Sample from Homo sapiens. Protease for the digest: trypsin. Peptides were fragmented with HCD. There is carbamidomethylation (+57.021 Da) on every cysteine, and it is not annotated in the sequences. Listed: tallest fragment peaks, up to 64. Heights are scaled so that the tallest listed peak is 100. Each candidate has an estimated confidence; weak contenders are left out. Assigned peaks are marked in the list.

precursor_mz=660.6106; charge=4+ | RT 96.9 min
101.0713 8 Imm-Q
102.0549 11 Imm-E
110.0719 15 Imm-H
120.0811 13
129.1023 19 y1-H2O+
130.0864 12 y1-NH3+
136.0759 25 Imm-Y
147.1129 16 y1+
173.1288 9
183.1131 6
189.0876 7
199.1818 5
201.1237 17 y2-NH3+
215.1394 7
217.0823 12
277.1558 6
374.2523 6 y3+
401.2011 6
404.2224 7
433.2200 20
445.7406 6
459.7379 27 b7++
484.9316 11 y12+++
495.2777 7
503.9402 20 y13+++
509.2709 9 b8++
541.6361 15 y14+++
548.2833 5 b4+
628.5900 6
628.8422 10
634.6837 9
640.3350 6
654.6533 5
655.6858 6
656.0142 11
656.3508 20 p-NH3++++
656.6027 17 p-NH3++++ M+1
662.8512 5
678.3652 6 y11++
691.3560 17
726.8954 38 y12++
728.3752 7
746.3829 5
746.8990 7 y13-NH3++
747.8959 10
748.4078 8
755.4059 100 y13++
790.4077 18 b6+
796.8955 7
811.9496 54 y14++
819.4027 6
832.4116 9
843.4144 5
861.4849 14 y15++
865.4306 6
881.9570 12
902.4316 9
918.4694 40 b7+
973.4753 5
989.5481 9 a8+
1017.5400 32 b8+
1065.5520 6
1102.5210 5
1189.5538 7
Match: VYREIEQVIGPHRPPELHDRAK, probability 90%
Modified residues: none
Chemical formula: C117H187N37O33
Precursor error: +1.5 ppm
From protein: Cytochrome P450 2B6 (CYP2B6, P20813)
Residues the ladder does not order: V1-E4, I5-E6, H12-D19, R20-A21